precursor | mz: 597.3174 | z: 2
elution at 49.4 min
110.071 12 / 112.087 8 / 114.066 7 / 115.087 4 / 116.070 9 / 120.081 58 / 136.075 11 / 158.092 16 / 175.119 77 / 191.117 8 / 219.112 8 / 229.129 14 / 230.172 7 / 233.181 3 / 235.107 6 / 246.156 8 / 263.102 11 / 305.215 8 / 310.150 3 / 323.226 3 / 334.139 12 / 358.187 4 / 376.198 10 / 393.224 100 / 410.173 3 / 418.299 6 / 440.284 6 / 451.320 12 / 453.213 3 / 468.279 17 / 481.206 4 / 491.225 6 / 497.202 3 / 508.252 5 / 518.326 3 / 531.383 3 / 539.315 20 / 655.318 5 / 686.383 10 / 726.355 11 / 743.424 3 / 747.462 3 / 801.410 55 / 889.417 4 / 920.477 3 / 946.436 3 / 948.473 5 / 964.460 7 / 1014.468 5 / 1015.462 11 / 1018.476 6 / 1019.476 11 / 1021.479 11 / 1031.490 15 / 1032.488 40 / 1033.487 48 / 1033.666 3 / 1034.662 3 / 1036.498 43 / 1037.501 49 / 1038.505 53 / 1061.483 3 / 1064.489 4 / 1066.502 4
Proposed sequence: [+304.2071]-YAFDFAR - 99%
Modified residues: a TMTpro tag on the N-terminus | Elemental formula: C51[13C]7H81N11[15N]2O14 | Calculated mass: 1192.6201 Da | Precursor error: +0.1 ppm | Explained intensity: 55% | Cleavages seen: 6 of 6 | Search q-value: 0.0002
Assigned peaks: {"R-NH3 immonium": 112.09, "F immonium": 120.08, "Y immonium": 136.08, "y1-NH3": 158.09, "y1": 175.12, "internal AF-CO": 191.12, "internal AF": 219.11, "y2-NH3": 229.13, "internal FD-CO": 235.11, "y2": 246.16, "internal FD": 263.10, "whole tag": 305.22, "internal AFD": 334.14, "y3-NH3": 376.20, "y3": 393.22, "internal FDF": 410.17, "a1": 440.28, "b1": 468.28, "internal AFDF": 481.21, "y4-NH3": 491.23, "y4": 508.25, "b2": 539.32, "y5": 655.32, "b3": 686.38, "y6": 726.36, "b4": 801.41, "a5": 920.48, "b5": 948.47}

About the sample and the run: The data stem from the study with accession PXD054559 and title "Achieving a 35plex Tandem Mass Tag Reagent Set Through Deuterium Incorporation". Material from Homo sapiens was analysed. Experimental condition: material: cells. Enzymatic digestion was performed using trypsin. Fragmentation method: HCD.